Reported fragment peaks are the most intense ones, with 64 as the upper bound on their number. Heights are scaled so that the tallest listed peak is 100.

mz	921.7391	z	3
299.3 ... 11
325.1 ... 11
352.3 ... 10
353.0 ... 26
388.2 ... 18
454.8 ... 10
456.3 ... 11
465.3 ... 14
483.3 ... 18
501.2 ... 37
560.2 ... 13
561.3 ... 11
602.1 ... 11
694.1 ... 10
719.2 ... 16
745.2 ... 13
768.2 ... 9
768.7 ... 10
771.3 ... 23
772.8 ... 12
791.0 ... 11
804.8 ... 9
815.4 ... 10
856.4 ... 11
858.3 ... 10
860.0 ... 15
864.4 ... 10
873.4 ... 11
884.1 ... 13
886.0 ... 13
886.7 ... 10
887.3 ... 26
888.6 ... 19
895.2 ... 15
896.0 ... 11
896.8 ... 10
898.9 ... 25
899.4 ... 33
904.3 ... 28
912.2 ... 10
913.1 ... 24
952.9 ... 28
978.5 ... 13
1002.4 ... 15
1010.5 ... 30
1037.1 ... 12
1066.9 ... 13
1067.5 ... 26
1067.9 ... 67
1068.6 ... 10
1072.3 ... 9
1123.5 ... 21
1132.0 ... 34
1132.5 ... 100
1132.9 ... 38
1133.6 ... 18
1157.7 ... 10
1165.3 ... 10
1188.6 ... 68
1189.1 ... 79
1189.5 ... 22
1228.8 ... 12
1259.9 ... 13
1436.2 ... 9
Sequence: TGSAAIEDDDEDESSRPTQQAPAGSTK 90%
Mods: none | Monoisotopic mass: 2762.2115 Da | Matched intensity: 36% | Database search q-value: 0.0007 | Protein's organism: Prymnesium parvum | Observed mass: 2762.195 Da | Order not shown by the fragments: T1-S3, E11-D12, E13-P17, P22-K27
Annotation:
| m/z | ion |
|---|---|
| 388.2 | b5 |
| 483.3 | b6-H2O |
| 501.2 | b6 |
| 560.2 | y6 |
| 745.2 | b8 |
| 772.8 | y15 2+ |
| 887.3 | y9 |
| 888.6 | b17 2+ |
| 895.2 | y17 2+ |
| 952.9 | y18 2+ |
| 1066.9 | b20 2+ |
| 1067.9 | y20 2+ |
| 1132.5 | y21 2+ |
| 1188.6 | y22 2+ |
| 1259.9 | y24 2+ |

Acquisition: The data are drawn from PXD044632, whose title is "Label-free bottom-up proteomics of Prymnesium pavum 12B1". Organism: Prymnesium parvum. Sample conditions: strain: 12B1; material: lyophilized cell pellet; extract: tryptic peptides (urea/SDS lysate). The proteins were cleaved with trypsin. Precursors were fragmented using CID; instrument: Orbitrap Fusion. MS2 resolution: low (0.5 m/z tolerance).